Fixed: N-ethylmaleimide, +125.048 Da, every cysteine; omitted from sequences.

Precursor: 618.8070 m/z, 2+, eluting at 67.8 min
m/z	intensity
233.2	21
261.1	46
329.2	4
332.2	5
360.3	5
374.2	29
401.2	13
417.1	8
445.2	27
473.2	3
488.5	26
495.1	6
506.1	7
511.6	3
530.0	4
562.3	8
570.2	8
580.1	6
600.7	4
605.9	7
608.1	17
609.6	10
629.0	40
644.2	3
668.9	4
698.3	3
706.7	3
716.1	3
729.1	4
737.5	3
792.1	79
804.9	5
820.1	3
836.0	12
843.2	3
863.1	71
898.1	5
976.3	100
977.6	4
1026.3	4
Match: IFIAYCPER - confident, 99%
Modifications: only the fixed ones
Elemental formula: C58H85N13O15S
Precursor error: -1.2 ppm
Matched intensity: 83%
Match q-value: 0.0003
Peaks accounted for:
233.2	21	a2
261.1	46	b2
329.2	4	?
332.2	5	?
360.3	5	?
374.2	29	b3
401.2	13	y3
417.1	8	a4
445.2	27	b4
473.2	3	?
488.5	26	y7++
495.1	6	?
506.1	7	?
511.6	3	?
530.0	4	?
562.3	8	y8++
570.2	8	?
580.1	6	a5
600.7	4	?
605.9	7	?
608.1	17	b5
609.6	10	p-H2O++
629.0	40	y4
644.2	3	?
668.9	4	?
698.3	3	?
706.7	3	?
716.1	3	?
729.1	4	?
737.5	3	?
792.1	79	y5
804.9	5	?
820.1	3	?
836.0	12	b6
843.2	3	?
863.1	71	y6
898.1	5	?
976.3	100	y7
977.6	4	?
1026.3	4	?

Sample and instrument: Protein cleavage by trypsin. Setup: Orbitrap Fusion Lumos, CID. MS2 resolution: low (0.5 m/z tolerance).